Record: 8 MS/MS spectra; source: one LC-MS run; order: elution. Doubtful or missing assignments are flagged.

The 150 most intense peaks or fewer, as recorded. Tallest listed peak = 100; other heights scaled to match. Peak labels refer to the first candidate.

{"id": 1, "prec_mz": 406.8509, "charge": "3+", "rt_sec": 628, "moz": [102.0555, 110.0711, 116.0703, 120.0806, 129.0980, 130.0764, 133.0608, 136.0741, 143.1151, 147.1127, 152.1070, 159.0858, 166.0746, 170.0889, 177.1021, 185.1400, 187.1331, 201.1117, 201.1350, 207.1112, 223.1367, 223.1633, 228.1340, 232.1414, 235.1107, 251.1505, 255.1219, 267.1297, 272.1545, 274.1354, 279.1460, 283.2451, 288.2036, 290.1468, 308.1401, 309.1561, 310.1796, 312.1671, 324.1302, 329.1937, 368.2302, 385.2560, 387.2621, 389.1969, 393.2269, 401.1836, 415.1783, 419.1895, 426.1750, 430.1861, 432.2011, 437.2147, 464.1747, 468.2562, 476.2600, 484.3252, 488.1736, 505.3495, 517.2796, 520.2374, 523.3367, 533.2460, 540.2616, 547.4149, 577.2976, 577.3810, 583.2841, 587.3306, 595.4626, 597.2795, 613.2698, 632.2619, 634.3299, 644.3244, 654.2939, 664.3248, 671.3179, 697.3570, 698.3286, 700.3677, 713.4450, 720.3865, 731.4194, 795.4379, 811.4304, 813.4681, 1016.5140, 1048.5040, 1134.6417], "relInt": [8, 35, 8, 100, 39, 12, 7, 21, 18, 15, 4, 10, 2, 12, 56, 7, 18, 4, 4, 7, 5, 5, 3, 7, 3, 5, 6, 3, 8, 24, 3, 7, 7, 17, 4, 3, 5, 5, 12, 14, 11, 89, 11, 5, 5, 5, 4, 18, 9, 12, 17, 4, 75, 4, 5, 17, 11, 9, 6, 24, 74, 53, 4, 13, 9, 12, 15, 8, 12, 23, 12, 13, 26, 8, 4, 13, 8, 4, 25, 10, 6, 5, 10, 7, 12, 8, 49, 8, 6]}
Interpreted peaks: -
Rank 1: unknown

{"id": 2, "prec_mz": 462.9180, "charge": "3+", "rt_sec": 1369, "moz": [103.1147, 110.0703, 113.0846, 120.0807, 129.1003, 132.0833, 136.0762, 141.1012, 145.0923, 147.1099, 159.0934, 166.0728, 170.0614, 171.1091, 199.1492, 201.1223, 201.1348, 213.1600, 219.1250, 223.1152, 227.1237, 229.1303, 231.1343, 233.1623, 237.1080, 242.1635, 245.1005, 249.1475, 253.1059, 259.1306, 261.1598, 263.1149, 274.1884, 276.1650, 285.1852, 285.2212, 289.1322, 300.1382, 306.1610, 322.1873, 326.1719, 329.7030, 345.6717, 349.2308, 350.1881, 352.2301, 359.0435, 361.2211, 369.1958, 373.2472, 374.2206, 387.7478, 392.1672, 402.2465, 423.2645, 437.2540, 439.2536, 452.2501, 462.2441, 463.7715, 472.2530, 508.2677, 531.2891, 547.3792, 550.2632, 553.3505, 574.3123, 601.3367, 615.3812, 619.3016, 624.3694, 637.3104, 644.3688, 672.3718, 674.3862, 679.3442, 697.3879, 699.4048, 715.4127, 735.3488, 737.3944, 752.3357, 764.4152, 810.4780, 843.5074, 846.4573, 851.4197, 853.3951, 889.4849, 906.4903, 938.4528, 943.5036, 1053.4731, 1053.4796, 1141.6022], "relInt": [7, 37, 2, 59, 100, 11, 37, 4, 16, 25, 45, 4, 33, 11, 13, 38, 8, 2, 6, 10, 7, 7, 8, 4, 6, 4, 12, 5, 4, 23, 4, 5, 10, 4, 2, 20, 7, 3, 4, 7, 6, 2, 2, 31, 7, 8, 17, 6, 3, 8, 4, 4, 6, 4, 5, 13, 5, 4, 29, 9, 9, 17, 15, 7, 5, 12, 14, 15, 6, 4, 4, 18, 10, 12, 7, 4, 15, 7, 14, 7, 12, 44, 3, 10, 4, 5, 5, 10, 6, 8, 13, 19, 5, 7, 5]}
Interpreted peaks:
| m/z | ion |
|---|---|
| 201.1223 | a2 |
| 943.5036 | y8 |
| 697.3879 | y6-H2O |
| 531.2891 | y4 |
| 715.4127 | y6 |
| 644.3688 | y5 |
| 472.2530 | y8++ |
| 1141.6022 | y10-NH3 |
| 846.4573 | y7 |
| 402.2465 | y3 |
Rank 1: DISKPMAIENIR 0.75 / anything else 0.25

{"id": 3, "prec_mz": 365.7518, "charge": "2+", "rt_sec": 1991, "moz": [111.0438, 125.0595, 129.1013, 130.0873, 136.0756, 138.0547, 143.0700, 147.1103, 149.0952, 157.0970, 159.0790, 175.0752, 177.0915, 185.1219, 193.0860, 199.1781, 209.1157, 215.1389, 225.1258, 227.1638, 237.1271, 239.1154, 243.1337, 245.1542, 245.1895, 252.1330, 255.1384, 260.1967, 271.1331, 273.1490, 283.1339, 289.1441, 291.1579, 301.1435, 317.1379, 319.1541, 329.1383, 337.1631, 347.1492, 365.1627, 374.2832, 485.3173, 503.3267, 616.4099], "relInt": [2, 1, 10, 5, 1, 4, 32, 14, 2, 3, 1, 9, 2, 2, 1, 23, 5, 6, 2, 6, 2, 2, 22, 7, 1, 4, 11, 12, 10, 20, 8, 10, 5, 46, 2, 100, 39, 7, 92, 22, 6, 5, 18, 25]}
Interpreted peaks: -
Rank 1: no peptide assigned

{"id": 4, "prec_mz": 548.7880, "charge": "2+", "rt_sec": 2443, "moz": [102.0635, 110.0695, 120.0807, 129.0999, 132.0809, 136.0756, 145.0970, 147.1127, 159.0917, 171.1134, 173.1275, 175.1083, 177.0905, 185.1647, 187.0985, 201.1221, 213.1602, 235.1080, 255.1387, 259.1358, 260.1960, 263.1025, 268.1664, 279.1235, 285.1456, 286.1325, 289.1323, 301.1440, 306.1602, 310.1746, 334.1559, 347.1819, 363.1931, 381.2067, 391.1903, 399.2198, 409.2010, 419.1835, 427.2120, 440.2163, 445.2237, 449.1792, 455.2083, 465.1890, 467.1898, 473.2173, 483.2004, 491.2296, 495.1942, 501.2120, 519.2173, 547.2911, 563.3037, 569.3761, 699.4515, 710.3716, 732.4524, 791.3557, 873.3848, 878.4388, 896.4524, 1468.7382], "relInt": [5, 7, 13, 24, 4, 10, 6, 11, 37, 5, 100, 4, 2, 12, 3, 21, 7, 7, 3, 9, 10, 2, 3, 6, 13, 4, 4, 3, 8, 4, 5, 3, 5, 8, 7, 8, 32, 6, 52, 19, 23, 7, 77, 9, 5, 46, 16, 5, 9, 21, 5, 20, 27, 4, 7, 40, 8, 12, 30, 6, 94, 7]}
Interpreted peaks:
| m/z | ion |
|---|---|
| 173.1275 | a2 |
| 896.4524 | y7 |
| 710.3716 | y6 |
| 159.0917 | immonium W |
| 563.3037 | y5 |
| 201.1221 | b2 |
| 440.2163 | y7-NH3++ |
| 120.0807 | immonium F |
| 147.1127 | y1 |
| 260.1960 | y2 |
| 306.1602 | internal-WF-CO |
| 235.1080 | internal-FS |
| 878.4388 | y7-H2O |
| 334.1559 | internal-WF |
Rank 1: TVWFSSELK 0.80 / anything else 0.20

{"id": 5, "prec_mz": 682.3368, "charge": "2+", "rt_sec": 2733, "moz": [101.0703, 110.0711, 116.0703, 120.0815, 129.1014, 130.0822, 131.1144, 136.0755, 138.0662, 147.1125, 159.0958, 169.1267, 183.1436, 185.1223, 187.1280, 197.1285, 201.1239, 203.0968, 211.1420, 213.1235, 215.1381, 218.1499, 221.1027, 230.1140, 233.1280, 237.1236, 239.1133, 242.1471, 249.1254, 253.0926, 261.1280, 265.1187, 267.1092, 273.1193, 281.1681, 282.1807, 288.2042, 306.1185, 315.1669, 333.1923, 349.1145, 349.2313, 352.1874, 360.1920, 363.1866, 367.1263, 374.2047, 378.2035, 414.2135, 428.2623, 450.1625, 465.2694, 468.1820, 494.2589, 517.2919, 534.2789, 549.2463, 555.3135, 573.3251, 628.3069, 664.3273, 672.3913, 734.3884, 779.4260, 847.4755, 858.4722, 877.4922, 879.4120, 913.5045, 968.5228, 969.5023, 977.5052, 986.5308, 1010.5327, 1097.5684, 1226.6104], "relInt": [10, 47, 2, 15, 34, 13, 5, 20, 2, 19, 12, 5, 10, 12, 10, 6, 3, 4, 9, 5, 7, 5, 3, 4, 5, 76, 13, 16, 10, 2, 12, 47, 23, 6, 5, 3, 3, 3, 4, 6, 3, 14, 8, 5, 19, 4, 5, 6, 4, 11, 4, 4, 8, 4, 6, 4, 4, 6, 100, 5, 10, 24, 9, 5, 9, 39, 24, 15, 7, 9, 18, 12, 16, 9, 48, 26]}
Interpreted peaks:
| m/z | ion |
|---|---|
| 1097.5684 | y9 |
| 110.0711 | immonium H |
| 1226.6104 | y10 |
| 267.1092 | b2 |
| 136.0755 | immonium Y |
| 239.1133 | a2 |
| 1010.5327 | y8 |
| 734.3884 | y6 |
| 847.4755 | y7 |
| 273.1193 | y2-NH3 |
Rank 1: HESYLSILMDR 0.95
Modified residues: none; Error: -0.8 ppm; Intensity explained: 21%; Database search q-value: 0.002
Looks chimeric with: TYIQWVPISEK/2 at m/z 682.37, with y1 147.1125, b2 265.1187, y3 363.1866, b3 378.2035, y5 573.3251, y6 672.3913, y7 858.4722, y8 986.5308

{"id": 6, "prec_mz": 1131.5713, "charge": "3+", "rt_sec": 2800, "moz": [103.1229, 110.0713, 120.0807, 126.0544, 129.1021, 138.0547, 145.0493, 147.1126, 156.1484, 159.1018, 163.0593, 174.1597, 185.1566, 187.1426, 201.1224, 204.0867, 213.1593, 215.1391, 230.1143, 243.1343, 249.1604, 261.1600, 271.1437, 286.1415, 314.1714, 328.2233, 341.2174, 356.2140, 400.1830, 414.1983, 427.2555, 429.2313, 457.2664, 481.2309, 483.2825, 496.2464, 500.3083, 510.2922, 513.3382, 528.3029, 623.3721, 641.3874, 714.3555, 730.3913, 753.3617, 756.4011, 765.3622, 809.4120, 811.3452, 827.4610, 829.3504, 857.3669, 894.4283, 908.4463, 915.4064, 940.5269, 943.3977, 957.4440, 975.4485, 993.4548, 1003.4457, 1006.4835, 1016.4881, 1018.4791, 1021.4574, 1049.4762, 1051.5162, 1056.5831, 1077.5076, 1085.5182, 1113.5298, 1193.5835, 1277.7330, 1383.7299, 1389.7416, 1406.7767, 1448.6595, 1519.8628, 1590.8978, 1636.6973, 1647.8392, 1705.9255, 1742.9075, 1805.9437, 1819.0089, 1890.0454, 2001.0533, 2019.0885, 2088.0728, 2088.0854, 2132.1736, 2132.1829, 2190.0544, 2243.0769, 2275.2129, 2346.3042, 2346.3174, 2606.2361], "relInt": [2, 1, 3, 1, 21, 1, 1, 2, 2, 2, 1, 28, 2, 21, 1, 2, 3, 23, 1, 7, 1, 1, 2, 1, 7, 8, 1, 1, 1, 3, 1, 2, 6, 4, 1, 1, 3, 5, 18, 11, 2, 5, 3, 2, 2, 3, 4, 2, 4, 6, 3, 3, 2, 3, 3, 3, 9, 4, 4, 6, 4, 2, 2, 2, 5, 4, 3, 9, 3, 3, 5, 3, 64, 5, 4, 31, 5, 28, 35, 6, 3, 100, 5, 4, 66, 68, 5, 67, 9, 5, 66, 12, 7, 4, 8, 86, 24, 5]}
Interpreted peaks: -
Rank 1: unidentified

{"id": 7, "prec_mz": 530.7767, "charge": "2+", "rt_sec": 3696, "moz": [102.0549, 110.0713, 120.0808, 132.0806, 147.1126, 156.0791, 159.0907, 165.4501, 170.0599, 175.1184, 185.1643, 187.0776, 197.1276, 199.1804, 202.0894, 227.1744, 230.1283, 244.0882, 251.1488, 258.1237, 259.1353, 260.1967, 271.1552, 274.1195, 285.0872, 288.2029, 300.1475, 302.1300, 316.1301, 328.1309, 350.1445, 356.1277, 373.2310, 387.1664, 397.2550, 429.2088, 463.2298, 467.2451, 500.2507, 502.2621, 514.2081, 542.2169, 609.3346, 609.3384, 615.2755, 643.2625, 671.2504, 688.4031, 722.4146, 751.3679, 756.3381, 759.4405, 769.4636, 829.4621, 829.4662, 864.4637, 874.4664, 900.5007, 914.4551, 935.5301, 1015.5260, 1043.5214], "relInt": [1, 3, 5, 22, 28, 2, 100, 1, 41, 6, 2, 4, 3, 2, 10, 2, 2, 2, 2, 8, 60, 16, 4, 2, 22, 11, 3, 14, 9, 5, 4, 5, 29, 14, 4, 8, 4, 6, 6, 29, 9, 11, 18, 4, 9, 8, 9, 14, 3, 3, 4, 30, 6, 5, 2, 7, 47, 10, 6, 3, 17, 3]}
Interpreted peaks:
| m/z | ion |
|---|---|
| 159.0907 | immonium W |
| 874.4664 | y7 |
| 759.4405 | y6 |
| 147.1126 | y1 |
| 260.1967 | y2 |
| 688.4031 | y5 |
| 387.1664 | internal-AWE |
| 500.2507 | internal-AWEL |
| 274.1195 | a2 |
| 102.0549 | immonium E |
Rank 1: WDAWELLK 0.90
Modified residues: none; Error: -0.1 ppm; Intensity explained: 35%; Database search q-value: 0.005

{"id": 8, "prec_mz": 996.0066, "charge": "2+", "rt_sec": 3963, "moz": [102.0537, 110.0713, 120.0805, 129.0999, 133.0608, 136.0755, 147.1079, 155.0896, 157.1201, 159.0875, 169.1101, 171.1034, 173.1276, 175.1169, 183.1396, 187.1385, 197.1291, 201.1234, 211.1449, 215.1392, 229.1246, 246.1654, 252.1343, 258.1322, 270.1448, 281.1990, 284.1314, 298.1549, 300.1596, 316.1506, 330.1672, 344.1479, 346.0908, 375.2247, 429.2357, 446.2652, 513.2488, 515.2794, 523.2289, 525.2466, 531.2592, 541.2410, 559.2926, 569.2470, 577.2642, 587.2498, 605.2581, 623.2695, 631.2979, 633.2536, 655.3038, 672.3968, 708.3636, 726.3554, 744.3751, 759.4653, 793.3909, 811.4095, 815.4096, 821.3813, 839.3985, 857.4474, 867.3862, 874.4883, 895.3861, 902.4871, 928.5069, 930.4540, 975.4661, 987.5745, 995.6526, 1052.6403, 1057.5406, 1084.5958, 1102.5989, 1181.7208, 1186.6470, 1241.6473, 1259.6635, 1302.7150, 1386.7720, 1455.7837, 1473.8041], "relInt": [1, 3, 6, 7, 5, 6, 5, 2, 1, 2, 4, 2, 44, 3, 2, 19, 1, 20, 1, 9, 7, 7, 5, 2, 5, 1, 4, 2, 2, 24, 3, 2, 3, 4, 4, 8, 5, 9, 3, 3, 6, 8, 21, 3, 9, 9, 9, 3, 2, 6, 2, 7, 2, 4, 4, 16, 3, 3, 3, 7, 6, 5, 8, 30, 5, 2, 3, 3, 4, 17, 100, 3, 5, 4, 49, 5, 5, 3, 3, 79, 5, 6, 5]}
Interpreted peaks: -
Rank 1: no peptide assigned

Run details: Enzyme: trypsin.